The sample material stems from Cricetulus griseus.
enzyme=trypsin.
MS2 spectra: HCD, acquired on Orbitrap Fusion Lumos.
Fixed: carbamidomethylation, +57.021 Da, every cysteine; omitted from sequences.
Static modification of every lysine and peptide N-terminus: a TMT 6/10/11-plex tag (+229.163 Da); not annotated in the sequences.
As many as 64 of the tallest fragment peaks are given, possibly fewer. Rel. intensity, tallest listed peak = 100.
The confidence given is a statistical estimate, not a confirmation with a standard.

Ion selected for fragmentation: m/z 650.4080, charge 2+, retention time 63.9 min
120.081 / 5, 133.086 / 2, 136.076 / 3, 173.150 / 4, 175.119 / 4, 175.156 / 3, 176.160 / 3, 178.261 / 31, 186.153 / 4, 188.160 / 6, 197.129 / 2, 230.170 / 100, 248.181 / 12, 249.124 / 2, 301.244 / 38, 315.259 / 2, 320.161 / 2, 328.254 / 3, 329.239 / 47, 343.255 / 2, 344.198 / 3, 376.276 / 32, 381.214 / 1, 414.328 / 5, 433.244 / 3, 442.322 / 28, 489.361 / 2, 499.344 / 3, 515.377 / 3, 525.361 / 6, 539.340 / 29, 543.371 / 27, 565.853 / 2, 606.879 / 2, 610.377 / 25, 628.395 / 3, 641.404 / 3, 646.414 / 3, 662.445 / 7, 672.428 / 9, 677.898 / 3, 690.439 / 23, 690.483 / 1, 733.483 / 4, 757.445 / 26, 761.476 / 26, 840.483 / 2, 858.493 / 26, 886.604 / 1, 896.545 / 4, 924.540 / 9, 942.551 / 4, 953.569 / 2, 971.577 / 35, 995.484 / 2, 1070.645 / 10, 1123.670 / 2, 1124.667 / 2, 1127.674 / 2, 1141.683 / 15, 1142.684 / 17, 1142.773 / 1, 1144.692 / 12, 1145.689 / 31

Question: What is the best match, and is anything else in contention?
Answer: VLTFAYK
Confidence in the match: 0.99

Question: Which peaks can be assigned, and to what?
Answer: 376.276 -> y1, 539.340 -> y2, 610.377 -> y3, 757.445 -> y4, 858.493 -> y5, 971.577 -> y6, 329.239 -> b1, 442.322 -> b2, 543.371 -> b3, 690.439 -> b4, 761.476 -> b5, 924.540 -> b6, 840.483 -> y5-H2O, 953.569 -> y6-H2O, 525.361 -> b3-H2O, 672.428 -> b4-H2O, 301.244 -> a1, 414.328 -> a2, 515.377 -> a3, 662.445 -> a4, 733.483 -> a5, 896.545 -> a6, 641.404 -> p-H2O++, 249.124 -> int(TF), 320.161 -> int(TFA), 433.244 -> int(LTFA), 120.081 -> Imm-F, 136.076 -> Imm-Y, 230.170 -> cleaved tag

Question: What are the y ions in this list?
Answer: y1, y2, y3, y4, y5 and y6.

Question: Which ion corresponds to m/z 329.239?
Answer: m/z: 329.239 | Ion: b1 | Description: the first residue (V), charge 1+